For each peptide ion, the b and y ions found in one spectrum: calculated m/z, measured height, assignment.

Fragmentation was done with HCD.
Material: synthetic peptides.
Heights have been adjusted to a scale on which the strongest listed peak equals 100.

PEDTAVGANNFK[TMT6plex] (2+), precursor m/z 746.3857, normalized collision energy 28
[227.1026, 14] <b2>
[342.1296, 32] <b3>
[376.2757, 21] <y1>
[443.1772, 14] <b4>
[489.7821, 2] <y7^2>
[514.2144, 35] <b5>
[523.3442, 14] <y2>
[613.2828, 22] <b6>
[637.3871, 14] <y3>
[670.3043, 3] <b7>
[741.3414, 3] <b8>
[751.4300, 24] <y4>
[822.4671, 14] <y5>
[855.3843, 2] <b9>
[879.4886, 100] <y6>
[978.5570, 30] <y7>
[1049.5941, 12] <y8>
[1150.6418, 3] <y9>
[1265.6687, 5] <y10>

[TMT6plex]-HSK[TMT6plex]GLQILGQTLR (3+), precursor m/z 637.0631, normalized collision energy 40
[175.1190, 100] <y1>
[288.2030, 10] <y2>
[367.2291, 20] <b1>
[389.2507, 3] <y3>
[406.2632, 9] <b3^2>
[434.7739, 6] <b4^2>
[454.2611, 7] <b2>
[491.3159, 21] <b5^2>
[517.3093, 3] <y4>
[555.3452, 65] <b6^2>
[574.3307, 21] <y5>
[611.8873, 27] <b7^2>
[668.4293, 14] <b8^2>
[687.4148, 24] <y6>
[696.9400, 10] <b9^2>
[728.4641, 4] <y11^2>
[760.9693, 10] <b10^2>
[771.9801, 27] <y12^2>
[800.4988, 14] <y7>
[811.4932, 6] <b11^2>
[868.5405, 12] <b4>
[928.5574, 15] <y8>
[1098.6630, 19] <y10>

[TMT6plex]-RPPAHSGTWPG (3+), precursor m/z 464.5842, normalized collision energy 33
[173.0921, 100] <y2>
[359.1714, 1] <y3>
[386.2713, 5] <b1>
[394.7401, 8] <b5^2>
[438.2561, 6] <b6^2>
[466.7668, 20] <b7^2>
[517.2906, 60] <b8^2>
[610.3303, 24] <b9^2>
[788.4729, 1] <b5>
[1033.5741, 3] <b8>

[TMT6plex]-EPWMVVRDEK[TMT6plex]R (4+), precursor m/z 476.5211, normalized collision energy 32
[175.1190, 31] <y1>
[266.6920, 92] <y2^2>
[331.2133, 100] <y3^2>
[359.2128, 36] <b1>
[377.5663, 3] <y7^3>
[388.7268, 8] <y4^2>
[456.2656, 19] <b2>
[466.7774, 3] <y5^2>
[515.6238, 61] <y10^3>
[564.3153, 8] <b7^2>
[565.8458, 14] <y7^2>
[576.9884, 33] <b10^3>
[621.8287, 72] <b8^2>
[631.3660, 17] <y8^2>
[642.3448, 36] <b3>
[686.3500, 53] <b9^2>
[724.4057, 6] <y9^2>
[772.9321, 11] <y10^2>
[773.3854, 19] <b4>
[872.4538, 3] <b5>